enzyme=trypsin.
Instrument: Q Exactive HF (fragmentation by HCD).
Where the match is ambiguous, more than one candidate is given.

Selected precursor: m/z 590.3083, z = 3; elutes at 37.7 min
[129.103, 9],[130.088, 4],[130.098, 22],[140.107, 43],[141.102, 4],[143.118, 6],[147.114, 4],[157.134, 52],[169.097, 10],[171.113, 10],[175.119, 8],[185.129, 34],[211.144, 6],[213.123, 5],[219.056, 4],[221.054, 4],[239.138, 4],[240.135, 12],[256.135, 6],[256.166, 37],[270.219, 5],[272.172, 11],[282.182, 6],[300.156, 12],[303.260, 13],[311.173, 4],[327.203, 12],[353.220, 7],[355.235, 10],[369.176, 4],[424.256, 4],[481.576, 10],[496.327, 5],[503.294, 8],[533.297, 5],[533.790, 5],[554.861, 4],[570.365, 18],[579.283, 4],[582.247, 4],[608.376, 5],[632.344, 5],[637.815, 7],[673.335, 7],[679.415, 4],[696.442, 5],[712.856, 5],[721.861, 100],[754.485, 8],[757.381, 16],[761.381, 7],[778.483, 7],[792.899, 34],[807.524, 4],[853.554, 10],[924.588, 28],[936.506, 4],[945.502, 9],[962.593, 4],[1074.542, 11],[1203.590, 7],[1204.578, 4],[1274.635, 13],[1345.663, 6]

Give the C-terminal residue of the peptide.
K = lysine.

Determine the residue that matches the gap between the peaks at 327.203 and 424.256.
The spacing comes out at 97.053. That corresponds to proline (P), residue mass 97.053.

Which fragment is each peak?
147.11 y1, 503.29 y4, 632.34 y5, 761.38 y6, 945.50 y7, 1074.54 y8, 1203.59 y9, 1274.64 y10, 637.82 y10++, 1345.66 y11, 673.34 y11++, 721.86 y12++, 757.38 y13++, 792.90 y14++, 185.13 b2, 256.17 b3, 327.20 b4, 424.26 b5, 129.10 y1-H2O, 130.09 y1-NH3, 712.86 y12-H2O++, 157.13 a2, 141.10 internal-AP-CO, 169.10 internal-AP, 240.14 internal-AAP, 311.17 internal-AAPA, 353.22 internal-LAAP, 369.18 internal-PAAE

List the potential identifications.
ALAAPAAEEK[+56.0262]EEAREK, fairly confident

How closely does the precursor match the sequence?
The theoretical m/z is 590.3074, which gives an error of +1.6 ppm.

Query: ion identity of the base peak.
The peak at m/z 721.861 belongs to y12++, i.e. the last 12 residues (PAAEEKEEAREK), charge 2+.